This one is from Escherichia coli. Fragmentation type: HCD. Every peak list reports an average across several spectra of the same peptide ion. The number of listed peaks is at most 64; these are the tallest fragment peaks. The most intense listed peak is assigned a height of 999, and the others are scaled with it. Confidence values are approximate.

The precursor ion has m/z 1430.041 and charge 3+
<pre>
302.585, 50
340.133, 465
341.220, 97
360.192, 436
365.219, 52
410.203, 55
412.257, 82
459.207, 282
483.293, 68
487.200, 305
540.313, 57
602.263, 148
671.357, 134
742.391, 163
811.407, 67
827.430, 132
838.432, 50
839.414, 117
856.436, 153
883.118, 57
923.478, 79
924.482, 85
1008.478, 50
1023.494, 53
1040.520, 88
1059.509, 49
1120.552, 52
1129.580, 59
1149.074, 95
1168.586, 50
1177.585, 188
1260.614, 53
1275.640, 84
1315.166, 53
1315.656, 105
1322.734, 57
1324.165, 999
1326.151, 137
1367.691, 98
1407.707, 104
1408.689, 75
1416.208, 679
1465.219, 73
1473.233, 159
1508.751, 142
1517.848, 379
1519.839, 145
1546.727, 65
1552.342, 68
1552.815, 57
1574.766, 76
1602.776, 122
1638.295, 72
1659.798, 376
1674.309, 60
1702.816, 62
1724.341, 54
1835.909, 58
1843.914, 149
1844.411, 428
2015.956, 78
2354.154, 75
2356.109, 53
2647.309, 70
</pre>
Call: LQVAAGMANPSPPVGPALGQQGVN(+0.98)IMEFC(+57.02)KAFN(+0.98)AKTDSIEK
ID confidence: weak
Matched peaks:
<pre>
302.585, 50 <unknown>
340.133, 465 <unknown>
341.220, 97 <b3>
360.192, 436 <unknown>
365.219, 52 <unknown>
410.203, 55 <unknown>
412.257, 82 <b4>
459.207, 282 <unknown>
483.293, 68 <b5>
487.200, 305 <unknown>
540.313, 57 <b6>
602.263, 148 <unknown>
671.357, 134 <b7>
742.391, 163 <b8>
811.407, 67 <unknown>
827.430, 132 <unknown>
838.432, 50 <b9-H2O>
839.414, 117 <b9-NH3>
856.436, 153 <b9>
883.118, 57 <unknown>
923.478, 79 <unknown>
924.482, 85 <unknown>
1008.478, 50 <y17-NH3++>
1023.494, 53 <b11-NH3>
1040.520, 88 <b11>
1059.509, 49 <unknown>
1120.552, 52 <b12-NH3>
1129.580, 59 <unknown>
1149.074, 95 <unknown>
1168.586, 50 <unknown>
1177.585, 188 <unknown>
1260.614, 53 <unknown>
1275.640, 84 <unknown>
1315.166, 53 <unknown>
1315.656, 105 <unknown>
1322.734, 57 <unknown>
1324.165, 999 <unknown>
1326.151, 137 <unknown>
1367.691, 98 <unknown>
1407.707, 104 <unknown>
1408.689, 75 <unknown>
1416.208, 679 <unknown>
1465.219, 73 <unknown>
1473.233, 159 <unknown>
1508.751, 142 <unknown>
1517.848, 379 <unknown>
1519.839, 145 <unknown>
1546.727, 65 <unknown>
1552.342, 68 <unknown>
1552.815, 57 <unknown>
1574.766, 76 <unknown>
1602.776, 122 <unknown>
1638.295, 72 <unknown>
1659.798, 376 <y14>
1674.309, 60 <unknown>
1702.816, 62 <unknown>
1724.341, 54 <unknown>
1835.909, 58 <unknown>
1843.914, 149 <unknown>
1844.411, 428 <unknown>
2015.956, 78 <y17-NH3>
2354.154, 75 <unknown>
2356.109, 53 <unknown>
2647.309, 70 <unknown>
</pre>